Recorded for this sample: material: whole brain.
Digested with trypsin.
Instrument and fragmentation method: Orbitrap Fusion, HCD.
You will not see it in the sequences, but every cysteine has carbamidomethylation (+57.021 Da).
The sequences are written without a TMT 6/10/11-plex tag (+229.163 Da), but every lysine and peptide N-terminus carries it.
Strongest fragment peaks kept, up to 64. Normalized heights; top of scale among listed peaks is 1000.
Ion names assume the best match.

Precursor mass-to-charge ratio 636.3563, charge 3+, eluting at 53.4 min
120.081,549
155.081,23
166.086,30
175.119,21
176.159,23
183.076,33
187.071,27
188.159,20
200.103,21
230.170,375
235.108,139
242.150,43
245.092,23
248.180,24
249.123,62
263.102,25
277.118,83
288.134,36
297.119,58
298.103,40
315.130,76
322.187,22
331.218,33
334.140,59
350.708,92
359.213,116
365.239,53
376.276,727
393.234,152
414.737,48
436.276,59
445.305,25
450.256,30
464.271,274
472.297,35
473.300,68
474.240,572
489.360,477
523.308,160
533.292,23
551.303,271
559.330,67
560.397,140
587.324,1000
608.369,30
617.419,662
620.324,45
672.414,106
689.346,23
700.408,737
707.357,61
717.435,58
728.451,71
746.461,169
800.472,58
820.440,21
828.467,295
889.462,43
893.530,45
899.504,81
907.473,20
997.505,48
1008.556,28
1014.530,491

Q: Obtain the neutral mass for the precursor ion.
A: With 1.00728 as the proton mass, (m/z − 1.00728) × 3 = 1906.047 Da.

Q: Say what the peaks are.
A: 376.28 y1, 489.36 y2, 560.40 y3, 617.42 y4, 746.46 y5, 893.53 y6, 1008.56 y7, 359.21 b1, 474.24 b2, 587.32 b3, 700.41 b4, 828.47 b5, 899.50 b6, 1014.53 b7, 728.45 y5-H2O, 997.51 b7-NH3, 331.22 a1, 559.33 a3, 672.41 a4, 800.47 a5, 187.07 internal AD, 200.10 internal QA, 235.11 internal DF-CO, 242.15 internal LQ, 249.12 internal FE-CO, 263.10 internal DF, 277.12 internal FE, 315.13 internal QAD, 334.14 internal ADF, 120.08 imm(F), 230.17 whole tag

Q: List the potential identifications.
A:
1. EDLLQADFEGALK (0.99)

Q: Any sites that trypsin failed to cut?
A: There are none.

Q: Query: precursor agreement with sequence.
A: Expected m/z 636.3557; deviation +0.9 ppm.

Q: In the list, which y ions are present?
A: y1, y2, y3, y4, y5, y6 and y7.

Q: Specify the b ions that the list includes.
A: b1, b2, b3, b4, b5, b6 and b7.